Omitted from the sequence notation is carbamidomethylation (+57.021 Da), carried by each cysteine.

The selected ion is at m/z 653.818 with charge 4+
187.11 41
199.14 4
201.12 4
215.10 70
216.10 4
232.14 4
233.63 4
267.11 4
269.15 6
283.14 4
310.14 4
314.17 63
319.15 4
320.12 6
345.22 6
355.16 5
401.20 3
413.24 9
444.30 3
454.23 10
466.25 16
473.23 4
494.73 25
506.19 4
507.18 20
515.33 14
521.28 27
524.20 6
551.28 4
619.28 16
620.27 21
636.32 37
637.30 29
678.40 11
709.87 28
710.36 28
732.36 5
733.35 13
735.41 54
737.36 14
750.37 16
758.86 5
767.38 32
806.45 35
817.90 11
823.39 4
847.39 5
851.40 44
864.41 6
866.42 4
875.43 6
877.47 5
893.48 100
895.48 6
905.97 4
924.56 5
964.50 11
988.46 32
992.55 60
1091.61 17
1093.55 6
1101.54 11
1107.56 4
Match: QEHELINNTDFGLLHNTDFAQR [99%]
Modifications: none
Formula: C113H170N34O38
Precursor neutral mass: 2611.243 Da
What each peak is:
310.14  b5-H2O++
319.15  b5++
320.12  DFG internal
494.73  y8++
506.19  b4-H2O
507.18  b4-NH3
521.28  y4
524.20  b4
551.28  y9++
619.28  b5-H2O
620.27  b5-NH3
637.30  b5
709.87  y12++
710.36  y12++ isotope
732.36  b6-H2O
733.35  b6-NH3
737.36  y6
750.37  b6
758.86  y13-NH3++
767.38  y13++
817.90  y14++
847.39  b7-NH3
851.40  y7
864.41  b7
988.46  y8
1101.54  y9
Probably co-isolated: DVVVSAGYAVLGR (2+, m/z 653.36): b2 215.10, y2 232.14, b3 314.17, y3 345.22, b4 413.24, y4 444.30, y5 515.33, y6 678.40, y7 735.41, y8 806.45, y9 893.48, y10 992.55

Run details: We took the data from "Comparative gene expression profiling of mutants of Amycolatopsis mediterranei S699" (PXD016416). Origin (species): Amycolatopsis mediterranei S699. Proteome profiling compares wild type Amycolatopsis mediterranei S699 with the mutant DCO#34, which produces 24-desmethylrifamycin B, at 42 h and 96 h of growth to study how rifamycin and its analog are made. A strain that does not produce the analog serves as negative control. Recorded for this sample: material: cells. Enzyme used for proteolysis: trypsin. The spectra were recorded on Q Exactive.